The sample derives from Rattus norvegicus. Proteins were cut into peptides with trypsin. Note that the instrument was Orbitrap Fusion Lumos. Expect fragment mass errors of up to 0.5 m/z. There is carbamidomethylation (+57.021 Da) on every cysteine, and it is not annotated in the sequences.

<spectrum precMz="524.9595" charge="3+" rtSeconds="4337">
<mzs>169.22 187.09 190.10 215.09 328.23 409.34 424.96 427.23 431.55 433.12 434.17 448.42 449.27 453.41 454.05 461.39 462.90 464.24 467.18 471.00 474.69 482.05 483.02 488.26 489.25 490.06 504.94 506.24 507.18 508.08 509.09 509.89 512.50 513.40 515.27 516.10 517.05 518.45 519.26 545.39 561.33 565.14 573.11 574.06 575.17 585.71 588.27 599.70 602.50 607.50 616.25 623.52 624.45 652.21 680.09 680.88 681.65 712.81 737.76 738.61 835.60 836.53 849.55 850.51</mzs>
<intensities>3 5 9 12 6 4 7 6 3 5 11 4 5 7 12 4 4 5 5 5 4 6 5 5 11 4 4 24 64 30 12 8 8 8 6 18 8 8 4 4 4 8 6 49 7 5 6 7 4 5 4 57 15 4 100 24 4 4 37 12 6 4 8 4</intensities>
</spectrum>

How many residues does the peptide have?
A total of 13 residues.

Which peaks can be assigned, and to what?
y9^2 at 574.06, y10^2 at 623.52, y11^2 at 680.09, y12^2 at 737.76, b2 at 215.09, b3 at 328.23, b4 at 427.23, a2 at 187.09

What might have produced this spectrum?
VDIVQAVWSPFRR - very strong

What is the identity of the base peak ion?
m/z 680.09 is assigned as y11^2, that is, the last 11 residues (IVQAVWSPFRR), charge 2+.

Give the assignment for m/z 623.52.
What appears at m/z 623.52 is y10^2, namely the last 10 residues (VQAVWSPFRR), charge 2+.

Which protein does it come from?
Vitamin K-dependent gamma-carboxylase (Ggcx, O88496), residues 486 to 498.